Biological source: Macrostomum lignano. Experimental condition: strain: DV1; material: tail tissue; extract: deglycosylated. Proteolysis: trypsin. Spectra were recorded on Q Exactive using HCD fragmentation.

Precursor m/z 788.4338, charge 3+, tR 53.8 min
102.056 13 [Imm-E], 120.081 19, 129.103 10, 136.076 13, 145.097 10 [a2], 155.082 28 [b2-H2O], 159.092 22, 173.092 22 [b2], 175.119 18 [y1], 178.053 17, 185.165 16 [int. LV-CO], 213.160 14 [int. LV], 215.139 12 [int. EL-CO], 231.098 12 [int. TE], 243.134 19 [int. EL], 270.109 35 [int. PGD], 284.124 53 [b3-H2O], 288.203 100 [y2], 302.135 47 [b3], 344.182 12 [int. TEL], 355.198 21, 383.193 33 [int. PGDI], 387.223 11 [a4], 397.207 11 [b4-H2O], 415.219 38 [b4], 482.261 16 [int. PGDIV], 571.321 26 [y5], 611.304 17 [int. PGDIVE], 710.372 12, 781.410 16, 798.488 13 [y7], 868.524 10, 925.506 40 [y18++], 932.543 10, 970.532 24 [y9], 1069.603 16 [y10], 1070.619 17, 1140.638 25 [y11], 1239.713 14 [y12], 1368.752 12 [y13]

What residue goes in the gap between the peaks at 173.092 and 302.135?
Observed difference: 129.043. Matching residue: glutamate (E). Residue mass: 129.043.

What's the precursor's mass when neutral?
2362.280 Da, obtained as 3 × (m/z − 1.00728).

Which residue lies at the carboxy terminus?
The residue is arginine (R).

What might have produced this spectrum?
ATELVPGDIVEVAVGDKVPADIR
How sure: 0.99

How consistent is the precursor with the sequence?
The mass error is +2.2 ppm, as the calculated m/z is 788.4321.